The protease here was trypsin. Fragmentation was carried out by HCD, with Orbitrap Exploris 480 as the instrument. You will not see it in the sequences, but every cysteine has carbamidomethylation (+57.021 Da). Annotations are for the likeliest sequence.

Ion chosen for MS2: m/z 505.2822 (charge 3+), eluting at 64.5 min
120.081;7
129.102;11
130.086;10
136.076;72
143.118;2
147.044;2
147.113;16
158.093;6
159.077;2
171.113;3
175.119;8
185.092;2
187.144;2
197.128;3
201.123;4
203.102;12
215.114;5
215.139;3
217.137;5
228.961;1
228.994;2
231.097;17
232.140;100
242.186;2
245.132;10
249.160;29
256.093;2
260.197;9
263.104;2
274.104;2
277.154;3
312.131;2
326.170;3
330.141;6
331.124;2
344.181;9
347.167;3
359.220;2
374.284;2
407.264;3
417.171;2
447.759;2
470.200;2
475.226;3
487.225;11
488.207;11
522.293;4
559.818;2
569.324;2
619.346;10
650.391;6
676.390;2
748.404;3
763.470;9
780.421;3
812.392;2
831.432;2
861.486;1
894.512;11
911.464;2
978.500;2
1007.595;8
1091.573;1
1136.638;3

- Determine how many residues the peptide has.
  It contains 12 residues.

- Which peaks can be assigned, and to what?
  120.081 is imm F, 129.102 is y1-H2O, 130.086 is y1-NH3, 136.076 is imm Y, 147.113 is y1, 187.144 is int(IT-CO), 197.128 is int(IT-H2O), 203.102 is int(TE-CO), 215.139 is int(IT), 217.137 is int(LM-CO), 231.097 is int(TE), 242.186 is y2-H2O, 245.132 is int(LM), 249.160 is a2, 260.197 is y2, 263.104 is int(DF), 277.154 is b2, 326.170 is int(ITE-H2O), 344.181 is int(ITE), 407.264 is y3, 447.759 is y7^2, 475.226 is int(TELM), 522.293 is y4, 559.818 is y9-H2O^2, 619.346 is y10^2, 650.391 is y5, 763.470 is y6, 894.512 is y7, 1007.595 is y8, 1136.638 is y9

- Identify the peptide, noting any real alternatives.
  YITELMLKDFIK (confidence 0.99)

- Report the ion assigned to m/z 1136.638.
  The ion y9 gives the peak at m/z 1136.638; it corresponds to the last 9 residues (ELMLKDFIK), charge 1+.

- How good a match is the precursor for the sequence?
  Using the theoretical m/z of 505.2827, one obtains an error of -0.9 ppm.

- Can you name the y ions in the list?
  y1, y2, y3, y4, y5, y6, y7, y8, y9 and y10.